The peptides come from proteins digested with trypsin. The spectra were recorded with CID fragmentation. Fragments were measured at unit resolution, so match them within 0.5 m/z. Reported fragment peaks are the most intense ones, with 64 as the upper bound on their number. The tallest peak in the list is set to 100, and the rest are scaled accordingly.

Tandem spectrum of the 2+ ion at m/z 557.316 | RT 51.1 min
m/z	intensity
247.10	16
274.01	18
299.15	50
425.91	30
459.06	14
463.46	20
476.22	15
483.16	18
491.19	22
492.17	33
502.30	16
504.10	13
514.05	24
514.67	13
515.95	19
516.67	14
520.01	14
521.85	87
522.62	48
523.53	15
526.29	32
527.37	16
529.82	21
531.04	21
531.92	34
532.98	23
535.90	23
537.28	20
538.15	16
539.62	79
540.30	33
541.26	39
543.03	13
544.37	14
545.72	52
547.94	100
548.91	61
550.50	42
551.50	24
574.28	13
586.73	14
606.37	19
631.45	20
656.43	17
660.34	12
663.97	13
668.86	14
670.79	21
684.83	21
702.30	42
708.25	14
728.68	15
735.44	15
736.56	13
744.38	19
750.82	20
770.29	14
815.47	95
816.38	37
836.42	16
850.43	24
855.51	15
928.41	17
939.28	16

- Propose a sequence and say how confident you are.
  - NAILAEDLVR (very strong)

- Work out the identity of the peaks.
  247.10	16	?
274.01	18	y2
299.15	50	b3
425.91	30	?
459.06	14	?
463.46	20	?
476.22	15	?
483.16	18	b5
491.19	22	?
492.17	33	?
502.30	16	y4
504.10	13	?
514.05	24	?
514.67	13	?
515.95	19	?
516.67	14	?
520.01	14	?
521.85	87	?
522.62	48	?
523.53	15	?
526.29	32	?
527.37	16	?
529.82	21	?
531.04	21	?
531.92	34	?
532.98	23	?
535.90	23	?
537.28	20	?
538.15	16	?
539.62	79	?
540.30	33	?
541.26	39	?
543.03	13	?
544.37	14	?
545.72	52	?
547.94	100	p-H2O^2+
548.91	61	?
550.50	42	?
551.50	24	?
574.28	13	?
586.73	14	?
606.37	19	?
631.45	20	y5
656.43	17	?
660.34	12	?
663.97	13	?
668.86	14	?
670.79	21	?
684.83	21	?
702.30	42	y6
708.25	14	?
728.68	15	?
735.44	15	?
736.56	13	?
744.38	19	?
750.82	20	?
770.29	14	?
815.47	95	y7
816.38	37	y7 isotope
836.42	16	?
850.43	24	?
855.51	15	?
928.41	17	y8
939.28	16	?

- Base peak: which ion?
  The peak at m/z 547.94 comes from p-H2O^2+, that is, the whole peptide after loss of water.

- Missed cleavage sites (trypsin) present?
  Count: 0.

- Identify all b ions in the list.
  b3 and b5.